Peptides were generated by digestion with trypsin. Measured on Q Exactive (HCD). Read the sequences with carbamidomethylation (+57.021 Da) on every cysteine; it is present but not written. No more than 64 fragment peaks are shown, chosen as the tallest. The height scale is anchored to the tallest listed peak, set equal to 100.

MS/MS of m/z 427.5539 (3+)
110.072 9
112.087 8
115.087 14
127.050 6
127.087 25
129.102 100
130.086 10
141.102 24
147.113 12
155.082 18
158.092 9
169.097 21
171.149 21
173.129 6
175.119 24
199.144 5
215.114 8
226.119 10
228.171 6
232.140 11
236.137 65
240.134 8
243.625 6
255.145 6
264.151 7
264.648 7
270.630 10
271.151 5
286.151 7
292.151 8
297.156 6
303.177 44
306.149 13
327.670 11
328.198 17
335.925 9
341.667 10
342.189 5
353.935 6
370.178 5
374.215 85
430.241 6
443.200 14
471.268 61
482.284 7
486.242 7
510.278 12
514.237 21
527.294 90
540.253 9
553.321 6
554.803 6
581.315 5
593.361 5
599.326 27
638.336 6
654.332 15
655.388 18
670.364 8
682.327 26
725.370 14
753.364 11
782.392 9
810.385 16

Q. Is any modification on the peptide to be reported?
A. Nope.

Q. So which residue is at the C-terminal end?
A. Arginine, i.e. R.

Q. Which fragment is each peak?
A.
- y1, 175.119
- y2, 232.140
- y3, 303.177
- y4, 374.215
- y5, 471.268
- y5(2+), 236.137
- y6(2+), 264.648
- y7, 599.326
- y8, 670.364
- y12(2+), 554.803
- b4, 443.200
- b5, 514.237
- b6(2+), 306.149
- b7, 682.327
- b7(2+), 341.667
- b8, 753.364
- b9, 810.385
- y1-NH3, 158.092
- y2-NH3, 215.114
- y3-NH3, 286.151
- a5, 486.242
- a7, 654.332
- a8, 725.370
- a9, 782.392
- GP-CO internal, 127.087
- AP-CO internal, 141.102
- GP internal, 155.082
- AP internal, 169.097
- AGP internal, 226.119
- APA internal, 240.134
- NR internal, 271.151
- PAAG internal, 297.156
- NRA internal, 342.189
- immonium R-NH3, 112.087

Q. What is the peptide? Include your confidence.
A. GDNRAPAAGPAAGR - 99%